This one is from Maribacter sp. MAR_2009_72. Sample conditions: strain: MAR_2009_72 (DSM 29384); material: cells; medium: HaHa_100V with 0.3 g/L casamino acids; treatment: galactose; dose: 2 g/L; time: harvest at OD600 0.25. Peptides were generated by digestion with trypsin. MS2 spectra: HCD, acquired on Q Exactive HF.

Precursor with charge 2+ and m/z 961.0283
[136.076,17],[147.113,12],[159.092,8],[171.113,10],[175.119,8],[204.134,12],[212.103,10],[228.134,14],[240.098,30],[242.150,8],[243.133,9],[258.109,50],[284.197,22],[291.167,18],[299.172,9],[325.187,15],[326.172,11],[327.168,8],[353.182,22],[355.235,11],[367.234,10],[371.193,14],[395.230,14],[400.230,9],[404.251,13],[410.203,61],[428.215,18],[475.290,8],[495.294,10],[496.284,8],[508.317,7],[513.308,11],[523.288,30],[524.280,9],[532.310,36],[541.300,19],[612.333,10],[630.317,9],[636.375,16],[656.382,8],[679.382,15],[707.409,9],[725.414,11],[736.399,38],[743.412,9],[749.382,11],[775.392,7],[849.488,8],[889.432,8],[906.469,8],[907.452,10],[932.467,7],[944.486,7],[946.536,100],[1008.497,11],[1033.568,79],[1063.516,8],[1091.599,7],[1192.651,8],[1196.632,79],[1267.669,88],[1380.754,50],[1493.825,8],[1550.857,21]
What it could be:
- EQIGLLAYSPLGFGALSGK, high
Modified residues: none
Calculated monoisotopic mass: 1920.0357 Da
Mass error: +3.3 ppm
Neutral mass: 1920.042 Da
Annotated peaks:
946.536 y10
1267.669 y13
1033.568 y11
1196.632 y12
410.203 b4-18
258.109 b2
1380.754 y14
736.399 y8
532.310 y6
523.288 b5-18
240.098 b2-18
353.182 b3-18
284.197 int. IGL
1550.857 y16
541.300 b5
291.167 y3
428.215 b4
136.076 immonium Y
636.375 b6-18
679.382 y7
371.193 b3
404.251 y4
204.134 y2
147.113 y1
725.414 b7
355.235 int. GLLA
171.113 int. IG
299.172 int. QIG
707.409 b7-18
475.290 y5
1493.825 y15
242.150 int. QI
849.488 y9